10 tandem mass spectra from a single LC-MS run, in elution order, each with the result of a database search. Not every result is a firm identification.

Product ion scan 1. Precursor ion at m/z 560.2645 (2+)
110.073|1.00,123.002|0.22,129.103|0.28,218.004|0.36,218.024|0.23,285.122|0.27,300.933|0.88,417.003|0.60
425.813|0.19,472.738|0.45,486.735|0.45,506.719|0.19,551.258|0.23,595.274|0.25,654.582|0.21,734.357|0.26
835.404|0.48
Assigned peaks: immonium H = 110.073, y(2) = 285.122, b(8)++ = 486.735, p-H2O++ = 551.258, b(6) = 734.357, b(7) = 835.404
Interpretation: YSRPTETHE, toss-up

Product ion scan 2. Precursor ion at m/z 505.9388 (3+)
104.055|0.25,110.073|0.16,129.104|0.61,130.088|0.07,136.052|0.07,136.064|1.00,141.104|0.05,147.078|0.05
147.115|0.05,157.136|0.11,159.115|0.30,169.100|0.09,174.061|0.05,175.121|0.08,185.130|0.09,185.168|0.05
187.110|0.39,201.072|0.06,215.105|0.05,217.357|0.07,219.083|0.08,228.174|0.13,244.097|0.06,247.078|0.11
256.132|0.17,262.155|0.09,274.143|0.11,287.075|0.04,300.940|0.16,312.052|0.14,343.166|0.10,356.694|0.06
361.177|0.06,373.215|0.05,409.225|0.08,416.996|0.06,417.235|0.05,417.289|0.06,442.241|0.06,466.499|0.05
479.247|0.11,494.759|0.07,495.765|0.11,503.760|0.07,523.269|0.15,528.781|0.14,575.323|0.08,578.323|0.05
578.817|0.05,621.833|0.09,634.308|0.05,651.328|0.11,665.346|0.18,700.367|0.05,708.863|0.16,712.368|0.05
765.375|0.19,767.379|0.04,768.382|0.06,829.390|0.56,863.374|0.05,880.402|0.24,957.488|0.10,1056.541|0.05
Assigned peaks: nothing assigned
Interpretation: not identified

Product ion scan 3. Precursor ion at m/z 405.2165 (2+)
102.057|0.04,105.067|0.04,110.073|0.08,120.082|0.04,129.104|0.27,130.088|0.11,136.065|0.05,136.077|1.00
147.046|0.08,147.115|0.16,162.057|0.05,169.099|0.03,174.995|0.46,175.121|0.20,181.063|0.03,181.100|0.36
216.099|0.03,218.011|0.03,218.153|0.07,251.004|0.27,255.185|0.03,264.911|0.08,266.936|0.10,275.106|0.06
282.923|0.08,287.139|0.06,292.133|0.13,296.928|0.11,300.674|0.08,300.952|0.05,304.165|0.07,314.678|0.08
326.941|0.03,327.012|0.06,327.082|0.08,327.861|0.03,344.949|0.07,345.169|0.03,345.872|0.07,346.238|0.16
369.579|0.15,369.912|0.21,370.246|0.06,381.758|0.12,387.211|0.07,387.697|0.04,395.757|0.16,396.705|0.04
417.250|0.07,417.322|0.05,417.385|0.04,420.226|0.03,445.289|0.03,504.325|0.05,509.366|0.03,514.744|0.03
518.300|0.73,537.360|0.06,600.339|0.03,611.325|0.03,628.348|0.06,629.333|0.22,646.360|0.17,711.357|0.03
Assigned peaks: nothing assigned
Interpretation: no reliable match

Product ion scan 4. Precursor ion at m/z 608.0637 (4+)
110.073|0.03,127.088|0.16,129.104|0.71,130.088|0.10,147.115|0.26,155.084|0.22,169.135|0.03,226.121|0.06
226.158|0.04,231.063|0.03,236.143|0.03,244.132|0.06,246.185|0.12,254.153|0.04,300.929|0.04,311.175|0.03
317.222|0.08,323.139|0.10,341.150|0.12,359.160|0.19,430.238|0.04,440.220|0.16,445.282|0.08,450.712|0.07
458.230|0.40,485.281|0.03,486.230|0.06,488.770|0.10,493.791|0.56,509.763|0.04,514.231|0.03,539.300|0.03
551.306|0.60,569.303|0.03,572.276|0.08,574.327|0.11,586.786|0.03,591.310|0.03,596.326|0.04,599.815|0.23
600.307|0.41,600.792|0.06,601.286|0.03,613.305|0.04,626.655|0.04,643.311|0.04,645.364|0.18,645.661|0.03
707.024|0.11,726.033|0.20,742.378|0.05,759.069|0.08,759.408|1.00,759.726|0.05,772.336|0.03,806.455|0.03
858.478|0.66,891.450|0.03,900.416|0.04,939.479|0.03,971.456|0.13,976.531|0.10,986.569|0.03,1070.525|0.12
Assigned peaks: nothing assigned
Interpretation: none found

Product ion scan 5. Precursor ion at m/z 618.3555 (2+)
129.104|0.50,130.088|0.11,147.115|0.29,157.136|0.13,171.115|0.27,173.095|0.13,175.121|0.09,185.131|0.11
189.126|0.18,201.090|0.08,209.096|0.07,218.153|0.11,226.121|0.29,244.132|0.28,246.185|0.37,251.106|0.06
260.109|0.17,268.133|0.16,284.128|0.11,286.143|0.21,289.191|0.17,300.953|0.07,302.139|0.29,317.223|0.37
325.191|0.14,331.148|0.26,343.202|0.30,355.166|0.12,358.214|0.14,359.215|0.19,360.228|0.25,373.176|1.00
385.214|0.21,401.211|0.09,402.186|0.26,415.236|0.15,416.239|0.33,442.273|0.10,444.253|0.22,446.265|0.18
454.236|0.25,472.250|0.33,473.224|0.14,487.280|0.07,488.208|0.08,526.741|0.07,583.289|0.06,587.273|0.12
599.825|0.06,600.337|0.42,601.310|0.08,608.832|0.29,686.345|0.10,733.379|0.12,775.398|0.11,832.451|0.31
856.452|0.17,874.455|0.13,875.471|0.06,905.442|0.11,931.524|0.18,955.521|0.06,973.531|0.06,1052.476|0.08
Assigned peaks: nothing assigned
Interpretation: none found

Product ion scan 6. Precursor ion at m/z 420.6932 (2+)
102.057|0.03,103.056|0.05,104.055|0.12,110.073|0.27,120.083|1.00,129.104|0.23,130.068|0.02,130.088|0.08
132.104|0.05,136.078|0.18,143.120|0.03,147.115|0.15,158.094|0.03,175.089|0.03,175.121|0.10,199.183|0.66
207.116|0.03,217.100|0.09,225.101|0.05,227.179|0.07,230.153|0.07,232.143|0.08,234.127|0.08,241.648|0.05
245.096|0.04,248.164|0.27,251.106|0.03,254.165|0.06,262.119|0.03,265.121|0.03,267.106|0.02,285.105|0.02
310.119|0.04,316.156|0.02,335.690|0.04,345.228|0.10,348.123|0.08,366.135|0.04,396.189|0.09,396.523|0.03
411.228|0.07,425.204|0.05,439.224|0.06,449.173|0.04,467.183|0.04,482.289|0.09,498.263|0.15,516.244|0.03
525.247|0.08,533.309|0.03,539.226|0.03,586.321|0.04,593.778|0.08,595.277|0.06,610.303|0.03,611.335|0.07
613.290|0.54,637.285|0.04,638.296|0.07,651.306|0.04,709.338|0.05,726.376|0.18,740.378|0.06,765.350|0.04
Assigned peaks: nothing assigned
Interpretation: unknown

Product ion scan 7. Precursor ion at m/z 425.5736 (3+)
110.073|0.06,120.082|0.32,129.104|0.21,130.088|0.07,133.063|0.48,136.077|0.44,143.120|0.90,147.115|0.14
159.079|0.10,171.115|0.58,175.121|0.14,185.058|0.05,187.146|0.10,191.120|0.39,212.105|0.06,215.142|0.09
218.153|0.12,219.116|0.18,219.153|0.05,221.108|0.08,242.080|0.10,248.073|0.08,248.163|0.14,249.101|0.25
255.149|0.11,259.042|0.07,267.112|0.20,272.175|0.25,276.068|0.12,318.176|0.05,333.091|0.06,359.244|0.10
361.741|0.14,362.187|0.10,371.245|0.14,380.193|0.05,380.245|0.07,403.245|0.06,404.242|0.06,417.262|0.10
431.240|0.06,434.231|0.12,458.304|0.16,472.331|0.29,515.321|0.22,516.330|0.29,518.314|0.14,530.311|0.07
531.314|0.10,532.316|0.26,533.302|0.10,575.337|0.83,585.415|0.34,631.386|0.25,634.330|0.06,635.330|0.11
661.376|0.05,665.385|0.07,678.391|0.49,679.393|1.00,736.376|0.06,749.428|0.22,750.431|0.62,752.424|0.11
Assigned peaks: y(1)-NH3 = 130.088, y(1) = 147.115, y(2) = 218.153, b(3)-H2O = 255.149, y(4) = 434.231, y(5) = 533.302
Interpretation: SGKIEINVTDAK, long shot

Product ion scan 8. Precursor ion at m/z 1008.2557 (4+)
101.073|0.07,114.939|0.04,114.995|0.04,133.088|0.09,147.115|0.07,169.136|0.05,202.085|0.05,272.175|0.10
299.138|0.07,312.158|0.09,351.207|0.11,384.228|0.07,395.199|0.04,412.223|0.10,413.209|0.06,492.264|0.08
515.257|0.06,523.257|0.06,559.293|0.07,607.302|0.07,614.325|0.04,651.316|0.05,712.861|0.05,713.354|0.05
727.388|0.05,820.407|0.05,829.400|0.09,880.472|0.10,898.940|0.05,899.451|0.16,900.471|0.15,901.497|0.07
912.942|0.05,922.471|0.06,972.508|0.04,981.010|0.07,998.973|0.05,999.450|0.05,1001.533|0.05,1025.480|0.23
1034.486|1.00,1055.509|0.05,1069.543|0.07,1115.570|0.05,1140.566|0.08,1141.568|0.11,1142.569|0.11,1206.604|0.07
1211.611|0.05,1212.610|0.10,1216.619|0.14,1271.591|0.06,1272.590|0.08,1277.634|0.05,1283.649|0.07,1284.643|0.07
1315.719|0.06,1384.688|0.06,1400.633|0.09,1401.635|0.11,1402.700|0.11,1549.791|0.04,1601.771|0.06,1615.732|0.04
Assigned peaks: nothing assigned
Interpretation: unassigned

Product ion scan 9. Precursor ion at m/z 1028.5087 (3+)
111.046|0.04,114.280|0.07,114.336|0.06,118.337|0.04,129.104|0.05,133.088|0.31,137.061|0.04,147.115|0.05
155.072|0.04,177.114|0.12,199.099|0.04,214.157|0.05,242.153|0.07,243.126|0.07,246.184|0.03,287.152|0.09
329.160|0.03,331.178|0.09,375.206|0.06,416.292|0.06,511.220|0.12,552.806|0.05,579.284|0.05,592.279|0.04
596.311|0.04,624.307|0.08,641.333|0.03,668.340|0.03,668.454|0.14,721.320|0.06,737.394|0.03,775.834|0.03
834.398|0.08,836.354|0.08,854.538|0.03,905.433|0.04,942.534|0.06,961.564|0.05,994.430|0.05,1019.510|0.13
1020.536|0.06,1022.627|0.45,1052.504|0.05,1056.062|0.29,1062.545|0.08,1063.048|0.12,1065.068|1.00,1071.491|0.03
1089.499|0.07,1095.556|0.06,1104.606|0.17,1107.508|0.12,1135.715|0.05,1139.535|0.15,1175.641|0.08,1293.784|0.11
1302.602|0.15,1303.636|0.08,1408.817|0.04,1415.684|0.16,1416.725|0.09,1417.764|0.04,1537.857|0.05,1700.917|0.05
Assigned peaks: nothing assigned
Interpretation: unassigned

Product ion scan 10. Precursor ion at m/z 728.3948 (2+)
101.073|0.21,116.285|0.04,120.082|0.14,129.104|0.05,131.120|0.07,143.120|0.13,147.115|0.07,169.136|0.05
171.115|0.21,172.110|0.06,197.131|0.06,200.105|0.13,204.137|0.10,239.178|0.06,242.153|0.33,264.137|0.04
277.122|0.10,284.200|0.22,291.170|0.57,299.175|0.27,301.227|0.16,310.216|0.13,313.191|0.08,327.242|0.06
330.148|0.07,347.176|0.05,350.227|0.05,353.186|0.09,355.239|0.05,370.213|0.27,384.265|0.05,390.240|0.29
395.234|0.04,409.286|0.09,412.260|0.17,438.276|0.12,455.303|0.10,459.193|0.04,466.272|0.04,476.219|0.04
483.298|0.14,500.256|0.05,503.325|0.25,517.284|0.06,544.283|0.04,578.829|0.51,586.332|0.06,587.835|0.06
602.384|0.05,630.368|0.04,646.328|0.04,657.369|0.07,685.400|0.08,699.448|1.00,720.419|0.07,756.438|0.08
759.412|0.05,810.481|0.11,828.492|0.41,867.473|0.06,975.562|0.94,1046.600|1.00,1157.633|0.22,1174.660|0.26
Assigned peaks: nothing assigned
Interpretation: no reliable match

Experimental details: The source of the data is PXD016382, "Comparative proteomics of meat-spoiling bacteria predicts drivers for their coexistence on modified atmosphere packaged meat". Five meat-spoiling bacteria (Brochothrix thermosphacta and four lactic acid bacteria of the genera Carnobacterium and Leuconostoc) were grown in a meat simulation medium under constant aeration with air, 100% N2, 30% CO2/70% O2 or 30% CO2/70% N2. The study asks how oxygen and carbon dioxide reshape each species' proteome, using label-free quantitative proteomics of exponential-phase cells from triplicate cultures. Sample conditions: material: bacterial cells; medium: meat simulation medium; time: exponential growth phase. Proteins were cut into peptides with trypsin. MS instrument: Q Exactive HF-X | fragmentation: HCD.